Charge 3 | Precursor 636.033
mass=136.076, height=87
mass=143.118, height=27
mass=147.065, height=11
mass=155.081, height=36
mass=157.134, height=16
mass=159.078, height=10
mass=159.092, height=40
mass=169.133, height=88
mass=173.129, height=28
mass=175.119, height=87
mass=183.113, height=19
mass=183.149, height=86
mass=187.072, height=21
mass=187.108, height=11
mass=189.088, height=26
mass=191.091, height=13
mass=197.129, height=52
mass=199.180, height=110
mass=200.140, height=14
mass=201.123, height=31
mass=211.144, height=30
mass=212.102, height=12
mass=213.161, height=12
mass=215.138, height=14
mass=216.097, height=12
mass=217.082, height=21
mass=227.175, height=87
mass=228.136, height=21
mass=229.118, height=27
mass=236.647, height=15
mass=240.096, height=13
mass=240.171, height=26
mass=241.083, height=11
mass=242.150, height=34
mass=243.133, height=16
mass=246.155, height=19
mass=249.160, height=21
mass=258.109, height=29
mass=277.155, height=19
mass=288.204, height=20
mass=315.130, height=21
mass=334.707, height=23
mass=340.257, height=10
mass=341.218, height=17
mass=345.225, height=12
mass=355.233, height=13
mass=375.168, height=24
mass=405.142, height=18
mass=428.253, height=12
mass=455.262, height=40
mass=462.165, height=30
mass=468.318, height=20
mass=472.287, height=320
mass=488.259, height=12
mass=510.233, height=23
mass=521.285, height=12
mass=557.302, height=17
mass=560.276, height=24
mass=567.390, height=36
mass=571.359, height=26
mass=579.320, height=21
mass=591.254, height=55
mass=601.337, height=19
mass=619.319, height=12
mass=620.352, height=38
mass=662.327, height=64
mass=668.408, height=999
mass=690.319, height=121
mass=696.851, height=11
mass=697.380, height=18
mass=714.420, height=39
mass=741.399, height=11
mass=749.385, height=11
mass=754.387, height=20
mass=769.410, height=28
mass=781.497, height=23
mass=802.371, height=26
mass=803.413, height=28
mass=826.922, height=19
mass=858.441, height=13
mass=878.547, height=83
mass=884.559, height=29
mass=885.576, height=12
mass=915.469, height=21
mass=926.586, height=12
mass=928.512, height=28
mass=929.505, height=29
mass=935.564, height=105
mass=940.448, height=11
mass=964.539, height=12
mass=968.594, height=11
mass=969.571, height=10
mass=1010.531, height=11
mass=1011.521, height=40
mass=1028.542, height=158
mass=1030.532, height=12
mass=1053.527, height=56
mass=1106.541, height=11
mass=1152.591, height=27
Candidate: LILQVM[+15.9949]QEGPLPVPSIR (99%)
Molecular formula: C86H148N22O24S
Intensity explained: 68%
Bonds covered: 13 of 16
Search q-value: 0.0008
Organism: Pseudomonas aeruginosa
Assignments:
- internal GP, 155.081
- internal PV-CO, 169.133
- internal SI-CO, 173.129
- y1, 175.119
- internal SI-H2O, 183.113
- internal PL-CO, 183.149
- internal EG, 187.072
- internal PV, 197.129
- a2, 199.180
- internal SI, 201.123
- internal PL, 211.144
- b2, 227.175
- y4-NH3^2+, 228.136
- y4^2+, 236.647
- internal QE-H2O, 240.096
- internal LQ, 242.150
- internal QE, 258.109
- y2, 288.204
- internal QEG, 315.130
- y6^2+, 334.707
- b3, 340.257
- internal LQV, 341.218
- internal ILQ, 355.233
- internal QVM[+15.9949], 375.168
- internal M[+15.9949]QE, 405.142
- y4-NH3, 455.262
- internal M[+15.9949]QEG, 462.165
- b4, 468.318
- y4, 472.287
- b5, 567.390
- y5, 571.359
- y6, 668.408
- b6, 714.420
- y7, 781.497
- y8, 878.547
- y9, 935.564
- b9-CH4SO, 964.539
- b9-H2O, 1010.531
- b9-NH3, 1011.521
- b9, 1028.542

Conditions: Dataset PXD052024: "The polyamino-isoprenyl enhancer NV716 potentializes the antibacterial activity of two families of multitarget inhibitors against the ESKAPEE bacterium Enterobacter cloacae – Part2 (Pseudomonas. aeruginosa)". The origin of the sample is Pseudomonas aeruginosa BWHPSA046. Sample conditions: strain: PAO1; material: total cell lysate; extract: streptavidin enrichment of desthiobiotin-clicked proteins. Proteolytic enzyme: trypsin. Instrument of acquisition: Q Exactive Plus. These are deconvoluted peaks, so an ion of higher charge, the precursor included, can appear at its 1+ m/z.